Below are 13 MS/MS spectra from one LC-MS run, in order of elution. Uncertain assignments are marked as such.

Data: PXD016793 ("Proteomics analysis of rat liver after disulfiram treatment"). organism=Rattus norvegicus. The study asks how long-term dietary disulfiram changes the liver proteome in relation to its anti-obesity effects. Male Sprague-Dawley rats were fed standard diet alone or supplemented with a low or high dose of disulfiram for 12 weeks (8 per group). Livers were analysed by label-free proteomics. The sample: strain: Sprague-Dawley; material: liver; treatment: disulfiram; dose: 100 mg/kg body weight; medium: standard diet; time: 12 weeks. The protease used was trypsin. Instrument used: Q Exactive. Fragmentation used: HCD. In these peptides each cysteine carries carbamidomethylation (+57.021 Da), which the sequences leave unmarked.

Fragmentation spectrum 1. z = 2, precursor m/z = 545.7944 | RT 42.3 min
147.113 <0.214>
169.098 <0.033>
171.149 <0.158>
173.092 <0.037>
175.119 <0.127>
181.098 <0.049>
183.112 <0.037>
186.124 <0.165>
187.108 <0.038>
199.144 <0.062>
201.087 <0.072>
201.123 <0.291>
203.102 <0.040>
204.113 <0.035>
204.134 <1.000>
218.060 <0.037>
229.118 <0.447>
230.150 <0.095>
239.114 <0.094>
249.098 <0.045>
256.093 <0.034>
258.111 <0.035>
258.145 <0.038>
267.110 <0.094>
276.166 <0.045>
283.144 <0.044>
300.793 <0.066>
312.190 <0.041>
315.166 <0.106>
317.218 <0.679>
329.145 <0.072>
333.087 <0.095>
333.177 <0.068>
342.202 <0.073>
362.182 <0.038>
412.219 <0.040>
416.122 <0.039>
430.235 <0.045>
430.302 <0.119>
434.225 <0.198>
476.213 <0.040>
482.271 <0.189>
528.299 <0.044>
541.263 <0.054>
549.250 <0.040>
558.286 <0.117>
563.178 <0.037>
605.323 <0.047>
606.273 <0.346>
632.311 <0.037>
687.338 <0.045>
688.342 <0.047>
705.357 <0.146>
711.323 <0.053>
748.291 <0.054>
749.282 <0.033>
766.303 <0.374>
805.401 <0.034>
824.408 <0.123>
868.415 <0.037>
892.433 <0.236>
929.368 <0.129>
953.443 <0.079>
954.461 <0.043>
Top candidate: VVSAEVTETR (likely); alternatively LSINIDGETK at M+1 (unlikely)
Labelled peaks under the best match: y1 (175.119); y2 (276.166); y5 (605.323); y7 (805.401); y8 (892.433); b2 (199.144); a2 (171.149)

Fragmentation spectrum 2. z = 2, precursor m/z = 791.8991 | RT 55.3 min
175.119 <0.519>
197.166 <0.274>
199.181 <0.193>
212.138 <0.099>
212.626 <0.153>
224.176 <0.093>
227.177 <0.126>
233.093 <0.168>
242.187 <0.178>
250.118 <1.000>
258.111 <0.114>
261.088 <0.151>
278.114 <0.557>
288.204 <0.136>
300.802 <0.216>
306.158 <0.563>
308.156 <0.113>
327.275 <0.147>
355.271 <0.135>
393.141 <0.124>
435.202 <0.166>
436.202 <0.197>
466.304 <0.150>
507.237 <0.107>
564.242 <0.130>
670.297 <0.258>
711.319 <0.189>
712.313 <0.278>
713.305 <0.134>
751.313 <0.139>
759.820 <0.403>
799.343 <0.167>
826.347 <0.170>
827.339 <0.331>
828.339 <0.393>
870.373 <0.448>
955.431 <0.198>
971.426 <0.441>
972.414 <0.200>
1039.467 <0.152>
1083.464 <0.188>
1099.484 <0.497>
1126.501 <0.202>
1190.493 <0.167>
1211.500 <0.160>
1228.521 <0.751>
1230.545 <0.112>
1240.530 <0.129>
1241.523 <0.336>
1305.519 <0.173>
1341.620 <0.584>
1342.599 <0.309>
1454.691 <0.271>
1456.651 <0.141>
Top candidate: KLIEQTAEYACTR (confident)
Labelled peaks: y1 (175.119); y3 (436.202); y4 (507.237); y5 (670.297); y6 (799.343); y7 (870.373); y8 (971.426); y9 (1099.484); y10 (1228.521); y11 (1341.620); y12 (1454.691); b2 (242.187); b3 (355.271); y10-NH3 (1211.500); b2-H2O (224.176); b4-H2O (466.304); a3 (327.275)

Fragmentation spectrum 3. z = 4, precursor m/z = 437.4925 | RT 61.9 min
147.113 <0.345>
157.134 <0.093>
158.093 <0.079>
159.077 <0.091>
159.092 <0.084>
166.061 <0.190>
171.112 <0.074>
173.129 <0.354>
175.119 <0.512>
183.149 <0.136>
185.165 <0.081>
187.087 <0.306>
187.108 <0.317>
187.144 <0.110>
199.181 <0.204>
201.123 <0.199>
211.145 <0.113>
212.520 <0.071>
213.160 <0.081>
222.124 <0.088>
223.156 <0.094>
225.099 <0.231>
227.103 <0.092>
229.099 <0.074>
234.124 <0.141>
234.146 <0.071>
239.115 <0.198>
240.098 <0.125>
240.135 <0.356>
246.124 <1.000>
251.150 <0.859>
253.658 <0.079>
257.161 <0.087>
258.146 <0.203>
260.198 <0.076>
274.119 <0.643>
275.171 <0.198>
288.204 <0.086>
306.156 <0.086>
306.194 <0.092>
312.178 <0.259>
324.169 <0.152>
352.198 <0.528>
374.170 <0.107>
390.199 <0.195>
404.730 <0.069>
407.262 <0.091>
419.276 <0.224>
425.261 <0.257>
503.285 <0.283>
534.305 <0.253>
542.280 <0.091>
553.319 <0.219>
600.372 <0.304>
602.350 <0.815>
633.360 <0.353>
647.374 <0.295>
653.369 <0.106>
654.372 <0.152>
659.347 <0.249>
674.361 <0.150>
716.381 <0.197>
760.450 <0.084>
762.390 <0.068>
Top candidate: VSHPLLQQQYQLHR (confident)
Labelled peaks: y1 (175.119); y2 (312.178); y3 (425.261); y4 (553.319); y5 (716.381); b2 (187.108); b3 (324.169); b5 (534.305); y1-NH3 (158.093); y8-NH3++ (542.280); b3-H2O (306.156)

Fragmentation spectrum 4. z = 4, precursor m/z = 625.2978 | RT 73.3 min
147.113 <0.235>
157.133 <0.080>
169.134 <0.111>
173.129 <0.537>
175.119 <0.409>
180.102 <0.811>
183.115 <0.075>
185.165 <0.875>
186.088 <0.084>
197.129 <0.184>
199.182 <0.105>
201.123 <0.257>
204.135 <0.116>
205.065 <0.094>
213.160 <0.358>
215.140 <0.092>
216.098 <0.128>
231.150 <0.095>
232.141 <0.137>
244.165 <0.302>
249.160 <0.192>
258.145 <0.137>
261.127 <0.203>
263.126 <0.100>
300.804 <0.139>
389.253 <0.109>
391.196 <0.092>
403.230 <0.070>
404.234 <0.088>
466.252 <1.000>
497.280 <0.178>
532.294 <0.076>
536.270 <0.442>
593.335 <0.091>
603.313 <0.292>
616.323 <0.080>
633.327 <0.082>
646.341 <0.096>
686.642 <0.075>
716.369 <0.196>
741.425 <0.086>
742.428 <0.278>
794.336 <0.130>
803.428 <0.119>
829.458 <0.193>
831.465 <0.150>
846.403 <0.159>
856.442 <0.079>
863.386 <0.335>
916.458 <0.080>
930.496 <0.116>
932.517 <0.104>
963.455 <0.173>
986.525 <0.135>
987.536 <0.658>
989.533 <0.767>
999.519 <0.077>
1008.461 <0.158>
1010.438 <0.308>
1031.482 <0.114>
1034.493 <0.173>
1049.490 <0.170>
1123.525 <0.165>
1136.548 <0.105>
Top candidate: VLLDGPHDTLNCEACSLHPHGR (probable)
Labelled peaks: y1 (175.119); y2 (232.141); y4 (466.252); y5 (603.313); y7 (803.428); y8 (963.455); y9 (1034.493); y18+++ (686.642); b2 (213.160); b18-NH3++ (1008.461); a2 (185.165)
Another precursor seems to contribute: IM[Oxidation]GTSPLQIDR (2+, m/z 623.83): b2 (261.127); y3 (403.230); b7 (716.369); y6 (741.425); y9 (986.525)

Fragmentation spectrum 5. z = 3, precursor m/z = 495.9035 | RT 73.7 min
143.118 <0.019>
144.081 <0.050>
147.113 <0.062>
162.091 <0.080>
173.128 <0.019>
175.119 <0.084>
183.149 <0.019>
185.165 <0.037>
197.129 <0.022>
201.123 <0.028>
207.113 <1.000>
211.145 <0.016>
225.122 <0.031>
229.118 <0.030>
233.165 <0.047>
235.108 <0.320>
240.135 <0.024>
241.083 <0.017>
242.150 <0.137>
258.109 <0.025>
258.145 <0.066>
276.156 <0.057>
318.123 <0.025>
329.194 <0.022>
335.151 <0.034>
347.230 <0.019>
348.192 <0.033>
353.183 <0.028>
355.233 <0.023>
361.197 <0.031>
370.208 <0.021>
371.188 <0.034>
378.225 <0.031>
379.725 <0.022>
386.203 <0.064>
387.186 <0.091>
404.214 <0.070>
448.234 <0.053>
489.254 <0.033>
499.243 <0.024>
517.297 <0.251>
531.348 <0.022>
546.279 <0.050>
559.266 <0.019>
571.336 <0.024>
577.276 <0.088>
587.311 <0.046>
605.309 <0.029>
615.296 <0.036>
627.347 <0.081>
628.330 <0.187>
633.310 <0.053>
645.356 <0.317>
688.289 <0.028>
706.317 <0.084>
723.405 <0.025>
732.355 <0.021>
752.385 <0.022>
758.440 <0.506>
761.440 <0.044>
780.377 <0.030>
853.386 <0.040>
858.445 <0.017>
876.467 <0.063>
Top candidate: RGFQGSFEELCR (probable)
Labelled peaks: y1 (175.119); y2 (335.151); y3 (448.234); y4 (577.276); y5 (706.317); y6 (853.386); b3 (361.197); b4 (489.254); b5 (546.279); b6 (633.310); b7 (780.377); y2-NH3 (318.123); y4-H2O (559.266); b6-H2O (615.296); a7 (752.385)
Another precursor seems to contribute: SFIQLQEK (2+, m/z 496.77): y1 (147.113); b2 (235.108); y2 (276.156); b3 (348.192); y3 (404.214); y4 (517.297); y5 (645.356); y6 (758.440)

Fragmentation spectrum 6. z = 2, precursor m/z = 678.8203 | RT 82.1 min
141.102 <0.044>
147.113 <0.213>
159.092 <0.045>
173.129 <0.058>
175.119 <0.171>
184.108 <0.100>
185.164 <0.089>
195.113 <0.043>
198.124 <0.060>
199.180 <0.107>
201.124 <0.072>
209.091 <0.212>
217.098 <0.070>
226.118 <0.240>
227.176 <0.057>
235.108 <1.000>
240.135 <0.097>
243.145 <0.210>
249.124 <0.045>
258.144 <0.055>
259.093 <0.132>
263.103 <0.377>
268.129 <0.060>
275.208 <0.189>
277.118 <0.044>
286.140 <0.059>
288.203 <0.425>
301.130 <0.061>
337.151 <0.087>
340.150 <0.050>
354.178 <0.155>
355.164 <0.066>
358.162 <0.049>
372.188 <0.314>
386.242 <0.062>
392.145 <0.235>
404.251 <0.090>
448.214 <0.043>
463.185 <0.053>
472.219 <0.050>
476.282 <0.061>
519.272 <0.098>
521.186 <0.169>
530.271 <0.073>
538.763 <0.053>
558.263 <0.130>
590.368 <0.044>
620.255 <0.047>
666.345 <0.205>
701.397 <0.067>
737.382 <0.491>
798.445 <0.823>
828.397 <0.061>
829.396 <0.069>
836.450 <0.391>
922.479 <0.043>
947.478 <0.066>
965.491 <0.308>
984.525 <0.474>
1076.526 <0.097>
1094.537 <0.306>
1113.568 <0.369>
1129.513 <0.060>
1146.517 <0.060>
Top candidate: DFEDIFMNGLR (probable)
Labelled peaks: y1 (175.119); y2 (288.203); y6 (737.382); y8 (965.491); y9 (1094.537); b2 (263.103); b3 (392.145); b5 (620.255); y8-H2O (947.478); y9-H2O (1076.526); y9-H2O++ (538.763); a2 (235.108); int. EDI-H2O (340.150); int. EDI (358.162)

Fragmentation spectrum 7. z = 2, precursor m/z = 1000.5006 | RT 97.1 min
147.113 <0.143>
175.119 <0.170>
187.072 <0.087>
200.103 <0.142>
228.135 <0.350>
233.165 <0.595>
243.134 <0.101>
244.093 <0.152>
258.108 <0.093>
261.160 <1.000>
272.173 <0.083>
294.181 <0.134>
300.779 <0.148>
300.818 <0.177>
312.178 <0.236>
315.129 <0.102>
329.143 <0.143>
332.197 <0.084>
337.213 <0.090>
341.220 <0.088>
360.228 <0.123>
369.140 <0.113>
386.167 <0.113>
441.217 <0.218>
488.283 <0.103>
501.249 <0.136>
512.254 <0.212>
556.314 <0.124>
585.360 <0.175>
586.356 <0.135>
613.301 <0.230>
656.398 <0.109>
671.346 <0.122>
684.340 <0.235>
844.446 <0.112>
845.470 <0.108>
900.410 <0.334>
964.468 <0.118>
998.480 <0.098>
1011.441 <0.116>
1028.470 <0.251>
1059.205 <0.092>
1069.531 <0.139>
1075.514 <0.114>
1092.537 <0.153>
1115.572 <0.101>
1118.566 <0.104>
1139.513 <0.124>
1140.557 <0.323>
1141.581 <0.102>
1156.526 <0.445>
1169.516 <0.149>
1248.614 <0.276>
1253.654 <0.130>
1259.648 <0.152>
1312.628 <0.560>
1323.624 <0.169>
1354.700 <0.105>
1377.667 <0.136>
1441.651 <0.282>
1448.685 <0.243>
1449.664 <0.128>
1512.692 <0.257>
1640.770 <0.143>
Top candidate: FLVQAEGVQQSEATAM[Oxidation]FK (probable)
Labelled peaks: y1 (147.113); y2 (294.181); y3 (441.217); y4 (512.254); y5 (613.301); y6 (684.340); y8 (900.410); y9 (1028.470); y10 (1156.526); y12 (1312.628); y13 (1441.651); y14 (1512.692); y15 (1640.770); b2 (261.160); b3 (360.228); b4 (488.283); b8 (844.446); y9-CH4SO (964.468); y9-NH3 (1011.441); y10-CH4SO (1092.537); y10-NH3 (1139.513); y12-CH4SO (1248.614); y13-CH4SO (1377.667); b6-NH3 (671.346); a2 (233.165); int. EG (187.072); int. QA (200.103); int. VQ (228.135); int. AEG (258.108); int. QAE (329.143); int. LVQ (341.220); int. QAEG (386.167)

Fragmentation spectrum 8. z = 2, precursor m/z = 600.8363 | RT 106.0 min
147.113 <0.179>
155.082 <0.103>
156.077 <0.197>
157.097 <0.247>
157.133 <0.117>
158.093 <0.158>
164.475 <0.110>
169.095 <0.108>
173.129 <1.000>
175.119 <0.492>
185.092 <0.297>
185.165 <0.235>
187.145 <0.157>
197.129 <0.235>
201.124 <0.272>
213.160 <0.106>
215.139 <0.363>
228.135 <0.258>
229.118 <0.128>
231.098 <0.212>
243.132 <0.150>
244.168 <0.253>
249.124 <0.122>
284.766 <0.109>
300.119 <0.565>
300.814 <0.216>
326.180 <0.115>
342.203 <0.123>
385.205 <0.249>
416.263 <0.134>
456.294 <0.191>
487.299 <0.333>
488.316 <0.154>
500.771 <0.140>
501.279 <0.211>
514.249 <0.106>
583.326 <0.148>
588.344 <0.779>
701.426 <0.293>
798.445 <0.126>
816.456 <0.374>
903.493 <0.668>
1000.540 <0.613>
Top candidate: SLPSDITAALGR (probable)
Labelled peaks: y1 (175.119); y4 (416.263); y5 (487.299); y6 (588.344); y7 (701.426); y8 (816.456); y9 (903.493); y10 (1000.540); y10++ (500.771); b2 (201.124); b4 (385.205); y1-NH3 (158.093); y8-H2O (798.445); a2 (173.129); int. PS-CO (157.097); int. PS (185.092); int. IT-CO (187.145); int. IT-H2O (197.129); int. IT (215.139); int. DI (229.118); int. PSD (300.119); int. PSDIT (514.249)

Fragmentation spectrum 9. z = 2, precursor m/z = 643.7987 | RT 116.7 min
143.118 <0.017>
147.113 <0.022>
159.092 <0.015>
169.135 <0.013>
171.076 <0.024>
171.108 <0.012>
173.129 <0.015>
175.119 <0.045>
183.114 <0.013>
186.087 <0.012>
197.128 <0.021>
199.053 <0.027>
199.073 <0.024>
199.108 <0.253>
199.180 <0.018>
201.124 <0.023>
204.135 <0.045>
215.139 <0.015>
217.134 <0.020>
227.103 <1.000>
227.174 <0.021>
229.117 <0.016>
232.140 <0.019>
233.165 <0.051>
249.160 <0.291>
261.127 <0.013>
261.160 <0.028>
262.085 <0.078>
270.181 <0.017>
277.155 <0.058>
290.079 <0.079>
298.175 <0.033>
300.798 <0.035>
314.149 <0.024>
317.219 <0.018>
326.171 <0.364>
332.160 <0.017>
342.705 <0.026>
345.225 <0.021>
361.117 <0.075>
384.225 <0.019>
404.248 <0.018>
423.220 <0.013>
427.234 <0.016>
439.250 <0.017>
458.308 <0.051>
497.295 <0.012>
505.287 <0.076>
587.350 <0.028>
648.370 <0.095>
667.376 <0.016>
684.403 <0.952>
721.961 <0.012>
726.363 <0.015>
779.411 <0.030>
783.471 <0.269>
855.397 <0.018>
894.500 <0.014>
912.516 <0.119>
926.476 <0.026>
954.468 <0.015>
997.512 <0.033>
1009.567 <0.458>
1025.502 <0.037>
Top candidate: CEAFMPFSIGK (probable)
Labelled peaks: y1 (147.113); y2 (204.135); y3 (317.219); y4 (404.248); y6 (648.370); y7 (779.411); y8 (926.476); y9 (997.512); b2 (290.079); b3 (361.117); a2 (262.085)
Another precursor seems to contribute: LYPEVPEILGR (2+, m/z 643.36): y1 (175.119); y2 (232.140); b2 (277.155); y3 (345.225); y4 (458.308); y5 (587.350); y6 (684.403); y7 (783.471); y8 (912.516); y9 (1009.567)

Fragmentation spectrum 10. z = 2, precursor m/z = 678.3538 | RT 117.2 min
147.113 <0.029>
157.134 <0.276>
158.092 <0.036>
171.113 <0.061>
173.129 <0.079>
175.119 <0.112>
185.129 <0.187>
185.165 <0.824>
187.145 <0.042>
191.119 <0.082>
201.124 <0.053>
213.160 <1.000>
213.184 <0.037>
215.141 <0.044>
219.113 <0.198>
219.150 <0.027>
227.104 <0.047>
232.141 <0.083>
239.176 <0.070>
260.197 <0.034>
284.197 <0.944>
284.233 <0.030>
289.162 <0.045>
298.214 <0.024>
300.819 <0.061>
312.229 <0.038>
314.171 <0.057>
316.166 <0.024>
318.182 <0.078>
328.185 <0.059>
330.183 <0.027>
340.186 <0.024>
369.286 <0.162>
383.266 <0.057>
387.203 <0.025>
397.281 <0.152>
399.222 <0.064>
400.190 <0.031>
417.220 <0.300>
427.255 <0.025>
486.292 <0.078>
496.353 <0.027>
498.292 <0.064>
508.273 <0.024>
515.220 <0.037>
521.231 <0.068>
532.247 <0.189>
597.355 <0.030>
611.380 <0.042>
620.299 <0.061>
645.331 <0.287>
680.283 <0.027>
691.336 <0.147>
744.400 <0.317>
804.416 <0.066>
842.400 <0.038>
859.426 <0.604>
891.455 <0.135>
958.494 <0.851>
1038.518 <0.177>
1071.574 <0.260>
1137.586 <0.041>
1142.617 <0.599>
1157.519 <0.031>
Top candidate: FAVFSIAVSSDGR (probable)
Labelled peaks: y1 (175.119); y2 (232.141); y5 (521.231); y6 (620.299); y7 (691.336); y8 (804.416); y9 (891.455); y10 (1038.518); y11 (1137.586); b2 (219.113); b3 (318.182); y1-NH3 (158.092); a2 (191.119)
Another precursor seems to contribute: LVAIVDVIDQNR (2+, m/z 677.89): b2 (213.160); b3 (284.197); y2 (289.162); b4 (397.281); y3 (417.220); b5 (496.353); y4 (532.247); b6 (611.380); y5 (645.331); y6 (744.400); y7 (859.426); y8 (958.494); y9 (1071.574); y10 (1142.617)

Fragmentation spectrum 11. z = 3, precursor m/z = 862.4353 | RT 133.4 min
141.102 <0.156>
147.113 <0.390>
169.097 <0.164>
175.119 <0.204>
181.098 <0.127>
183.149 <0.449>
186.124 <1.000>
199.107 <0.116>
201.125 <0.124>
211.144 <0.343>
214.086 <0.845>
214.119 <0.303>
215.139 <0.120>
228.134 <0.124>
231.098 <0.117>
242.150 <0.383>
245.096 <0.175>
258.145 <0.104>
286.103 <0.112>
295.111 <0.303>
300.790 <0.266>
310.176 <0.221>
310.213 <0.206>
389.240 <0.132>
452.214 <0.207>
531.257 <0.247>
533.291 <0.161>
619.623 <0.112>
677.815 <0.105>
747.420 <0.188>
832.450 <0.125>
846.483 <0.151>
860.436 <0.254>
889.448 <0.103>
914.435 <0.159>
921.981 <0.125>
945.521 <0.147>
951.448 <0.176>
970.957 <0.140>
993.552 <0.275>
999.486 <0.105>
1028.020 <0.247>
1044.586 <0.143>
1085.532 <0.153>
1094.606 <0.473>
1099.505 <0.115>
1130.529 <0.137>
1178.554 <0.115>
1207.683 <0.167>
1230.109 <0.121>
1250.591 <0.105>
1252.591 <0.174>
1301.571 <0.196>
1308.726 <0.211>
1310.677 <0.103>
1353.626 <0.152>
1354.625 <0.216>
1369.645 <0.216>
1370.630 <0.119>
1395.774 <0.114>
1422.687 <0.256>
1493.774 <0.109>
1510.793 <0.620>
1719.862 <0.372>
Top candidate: KTWDPDQPPRDLTDAFLAEIEK (probable)
Labelled peaks: y1 (147.113); y3 (389.240); y16++ (921.981); y18++ (1028.020); y19++ (1085.532); b4 (531.257); y2-H2O (258.145); y7-NH3 (832.450)

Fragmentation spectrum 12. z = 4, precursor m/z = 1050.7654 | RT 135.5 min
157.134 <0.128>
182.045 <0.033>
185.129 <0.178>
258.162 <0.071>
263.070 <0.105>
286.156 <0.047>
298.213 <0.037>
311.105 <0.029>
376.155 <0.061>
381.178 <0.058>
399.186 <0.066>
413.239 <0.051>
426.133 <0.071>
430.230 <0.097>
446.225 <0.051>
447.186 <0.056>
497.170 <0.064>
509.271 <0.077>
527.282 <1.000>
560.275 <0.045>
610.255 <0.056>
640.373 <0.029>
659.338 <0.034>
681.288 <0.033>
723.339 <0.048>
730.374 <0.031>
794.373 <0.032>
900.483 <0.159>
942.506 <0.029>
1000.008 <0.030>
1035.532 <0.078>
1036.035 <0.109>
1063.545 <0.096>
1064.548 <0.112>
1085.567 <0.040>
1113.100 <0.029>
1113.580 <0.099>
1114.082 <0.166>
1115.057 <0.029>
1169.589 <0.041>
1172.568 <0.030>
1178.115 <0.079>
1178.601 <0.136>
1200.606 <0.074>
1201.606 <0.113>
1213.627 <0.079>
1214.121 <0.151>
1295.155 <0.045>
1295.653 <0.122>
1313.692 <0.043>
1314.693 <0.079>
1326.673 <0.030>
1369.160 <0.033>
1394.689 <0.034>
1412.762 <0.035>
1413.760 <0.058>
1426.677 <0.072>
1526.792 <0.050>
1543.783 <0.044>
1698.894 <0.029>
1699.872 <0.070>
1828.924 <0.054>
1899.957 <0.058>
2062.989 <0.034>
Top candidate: WVIEEANWLTLDKDVPAGDGFDAVICLGNSFAHLPDSK (possible)
Labelled peaks: y4 (446.225); y11 (1172.568); y13++ (723.339); b2 (286.156); b25-H2O++ (1369.160); a2 (258.162)

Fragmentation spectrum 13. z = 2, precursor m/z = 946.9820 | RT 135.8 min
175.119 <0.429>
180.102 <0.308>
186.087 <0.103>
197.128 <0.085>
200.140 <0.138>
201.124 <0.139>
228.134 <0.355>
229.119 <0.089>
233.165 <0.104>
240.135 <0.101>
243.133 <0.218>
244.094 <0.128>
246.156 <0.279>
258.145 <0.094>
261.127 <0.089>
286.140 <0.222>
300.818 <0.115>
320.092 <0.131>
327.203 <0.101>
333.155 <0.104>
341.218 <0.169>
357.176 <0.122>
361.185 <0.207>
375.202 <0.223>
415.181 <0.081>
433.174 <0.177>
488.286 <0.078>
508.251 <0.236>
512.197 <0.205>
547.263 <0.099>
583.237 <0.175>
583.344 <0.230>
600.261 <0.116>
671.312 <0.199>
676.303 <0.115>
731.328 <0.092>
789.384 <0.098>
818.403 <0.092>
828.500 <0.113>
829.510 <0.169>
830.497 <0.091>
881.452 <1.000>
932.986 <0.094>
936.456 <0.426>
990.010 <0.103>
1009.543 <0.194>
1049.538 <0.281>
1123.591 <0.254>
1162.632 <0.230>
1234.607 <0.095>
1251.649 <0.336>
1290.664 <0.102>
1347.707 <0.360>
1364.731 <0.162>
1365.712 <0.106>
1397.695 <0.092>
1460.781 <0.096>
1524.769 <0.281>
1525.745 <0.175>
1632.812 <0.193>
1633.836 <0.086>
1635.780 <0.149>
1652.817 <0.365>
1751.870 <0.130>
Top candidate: LM[Oxidation]GDLGQLIFLEWDAR (confident)
Labelled peaks: y1 (175.119); y2 (246.156); y3 (361.185); y4 (547.263); y5 (676.303); y6 (789.384); y7 (936.456); y8 (1049.538); y9 (1162.632); y10 (1290.664); y11 (1347.707); y12 (1460.781); y14 (1632.812); b2 (261.127); b4 (433.174); b7 (731.328); y15-H2O++ (881.452); b2-CH4SO (197.128); int. GDL (286.140); int. M[Oxidation]GD (320.092)